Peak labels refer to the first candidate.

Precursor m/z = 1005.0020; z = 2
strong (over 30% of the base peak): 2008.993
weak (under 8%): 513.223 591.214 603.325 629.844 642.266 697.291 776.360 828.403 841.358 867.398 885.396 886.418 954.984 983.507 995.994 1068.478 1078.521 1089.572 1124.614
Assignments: y10 1124.614 | b5 513.223 | b6 642.266 | b8 885.396 | b8-H2O 867.398 | parent-H2O^2 995.994 | parent 2008.993
Possible identities:
- TPQDAEKDPAKPEQVEAR - 60%
- other - 40%

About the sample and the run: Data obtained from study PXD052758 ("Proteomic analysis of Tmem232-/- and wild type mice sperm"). Taxonomy: Mus musculus. Experimental condition: material: sperm from caudal epididymis; time: 8 weeks old; multiplexed genotypes: Tmem232 knockout and wild type. Proteolytic enzyme: trypsin. Recorded on timsTOF Pro. Note that fragments of known charge are reported as if singly charged.